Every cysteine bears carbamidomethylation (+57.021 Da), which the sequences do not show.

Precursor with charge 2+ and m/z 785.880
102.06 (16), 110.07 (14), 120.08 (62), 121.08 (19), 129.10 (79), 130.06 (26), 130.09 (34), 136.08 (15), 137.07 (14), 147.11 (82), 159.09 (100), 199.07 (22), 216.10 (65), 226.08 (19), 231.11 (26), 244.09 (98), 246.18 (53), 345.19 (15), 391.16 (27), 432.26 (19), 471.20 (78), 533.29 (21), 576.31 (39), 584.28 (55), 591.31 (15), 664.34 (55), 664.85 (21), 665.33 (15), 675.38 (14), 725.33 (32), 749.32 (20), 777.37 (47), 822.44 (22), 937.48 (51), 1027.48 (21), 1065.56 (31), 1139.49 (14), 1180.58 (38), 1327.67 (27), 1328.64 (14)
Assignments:
147.11 y1+ +K
246.18 y2+ +V
432.26 y3+ +W
576.31 y5+ +GS
675.38 y6+ +V
822.44 y7+ +F
937.48 y8+ +D
1065.56 y9+ +K
533.29 y9++
1180.58 y10+ +D
1327.67 y11+ +F
664.34 y11++
244.09 b2+ +NE
391.16 b3+ +F
749.32 b6+ +DKD
1139.49 b10+
129.10 y1-H2O+
130.09 y1-NH3+
226.08 b2-H2O+
216.10 a2+
777.37 p-NH3++
102.06 imm. E
120.08 imm. F
159.09 imm. W
Peptide: NEFDKDFVGSWVK - 99%
Modified residues: none | Formula: C73H103N17O22 | Theoretical neutral mass: 1569.7464 Da | Matched intensity: 72% | Protein's organism: Physcomitrium patens | Order not shown by the fragments: N1-E2, G9-S10

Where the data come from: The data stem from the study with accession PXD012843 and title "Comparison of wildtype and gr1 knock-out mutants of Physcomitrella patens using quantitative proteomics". The sample was taken from Physcomitrium patens. Recorded for this sample: material: protonema; treatment: low light; mixed genotypes: wild type background (plastid roGFP2 sensor line) and gr1 knockout. Digestion was done with trypsin. The measurements used Q Exactive as the mass spectrometer and HCD for fragmentation.